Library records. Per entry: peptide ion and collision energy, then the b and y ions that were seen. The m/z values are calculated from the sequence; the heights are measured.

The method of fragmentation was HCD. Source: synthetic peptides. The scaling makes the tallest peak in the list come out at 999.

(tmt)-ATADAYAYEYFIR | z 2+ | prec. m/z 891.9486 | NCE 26
175.119 | 320 [y1]
301.207 | 460 [b1]
402.255 | 280 [b2]
473.292 | 140 [b3]
588.319 | 999 [b4]
598.335 | 350 [y4]
659.356 | 160 [b5]
822.419 | 170 [b6]
890.441 | 100 [y6]
961.478 | 110 [y7]
1056.520 | 80 [b8]
1124.541 | 100 [y8]
1185.562 | 260 [b9]
1195.578 | 639 [y9]
1310.605 | 90 [y10]
1348.626 | 80 [b10]
1381.642 | 90 [y11]
1482.690 | 180 [y12]

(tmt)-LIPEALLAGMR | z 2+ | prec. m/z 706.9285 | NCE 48
175.119 | 290 [y1]
306.159 | 40 [y2]
343.254 | 999 [b1]
363.181 | 70 [y3]
434.218 | 90 [y4]
456.338 | 420 [b2]
547.302 | 40 [y5]
660.386 | 30 [y6]
682.434 | 170 [b4]
731.423 | 140 [y7]
753.471 | 180 [b5]
860.466 | 30 [y8]
866.555 | 50 [b6]
957.519 | 170 [y9]
1070.603 | 40 [y10]

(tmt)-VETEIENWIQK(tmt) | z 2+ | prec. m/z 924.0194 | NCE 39
329.239 | 649 [b1]
376.276 | 859 [y1]
458.281 | 709 [b2]
504.334 | 989 [y2]
559.329 | 280 [b3]
617.418 | 470 [y3]
688.371 | 999 [b4]
801.456 | 410 [b5]
803.498 | 250 [y4]
917.541 | 210 [y5]
930.498 | 440 [b6]
1044.541 | 539 [b7]
1046.583 | 160 [y6]
1159.667 | 80 [y7]
1230.620 | 190 [b8]
1288.710 | 40 [y8]
1343.704 | 80 [b9]
1389.758 | 40 [y9]
1471.763 | 20 [b10]
1518.800 | 30 [y10]

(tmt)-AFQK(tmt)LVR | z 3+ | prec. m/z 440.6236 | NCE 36
175.119 | 999 [y1]
274.187 | 30 [y2]
301.207 | 120 [b1]
372.768 | 30 [y4++]
387.271 | 50 [y3]
436.798 | 30 [y5++]
448.276 | 110 [b2]
467.300 | 829 [b4++]
510.332 | 250 [y6++]
523.842 | 519 [b5++]
573.376 | 300 [b6++]
576.334 | 80 [b3]
872.588 | 10 [y5]
933.592 | 40 [b4]
1019.656 | 10 [y6]